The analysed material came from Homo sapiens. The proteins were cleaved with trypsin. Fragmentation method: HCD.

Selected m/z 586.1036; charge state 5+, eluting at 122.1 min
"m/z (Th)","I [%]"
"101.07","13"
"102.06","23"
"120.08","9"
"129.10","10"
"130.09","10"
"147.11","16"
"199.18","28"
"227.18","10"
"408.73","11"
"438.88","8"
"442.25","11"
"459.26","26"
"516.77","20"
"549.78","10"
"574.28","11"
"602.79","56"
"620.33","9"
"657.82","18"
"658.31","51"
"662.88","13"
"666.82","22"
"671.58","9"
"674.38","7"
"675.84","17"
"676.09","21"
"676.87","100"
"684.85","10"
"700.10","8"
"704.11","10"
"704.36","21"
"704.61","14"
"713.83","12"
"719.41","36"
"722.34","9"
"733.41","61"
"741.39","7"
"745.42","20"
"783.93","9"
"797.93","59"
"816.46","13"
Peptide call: LLEEERRLQGQLEQGDDTAAERLEK
Reliability: confident
Modified residues: none
Calculated monoisotopic mass: 2925.4792 Da
Source protein: ATP-binding cassette sub-family F member 1 (ABCF1, Q8NE71)
Taxon: Homo sapiens
Residues the ladder does not order: E3-Q11, E21-E24
Fragment assignments:
147.11	y1
674.38	y5
745.42	y6
816.46	y7
408.73	y7 2+
459.26	y8 2+
516.77	y9 2+
574.28	y10 2+
602.79	y11 2+
666.82	y12 2+
227.18	b2
676.87	b11 2+
733.41	b12 2+
797.93	b13 2+
704.36	b18 3+
129.10	y1-H2O
130.09	y1-NH3
657.82	y12-H2O 2+
658.31	y12-NH3 2+
722.34	y13-H2O 2+
199.18	a2
442.25	int. ERR
101.07	imm. Q
102.06	imm. E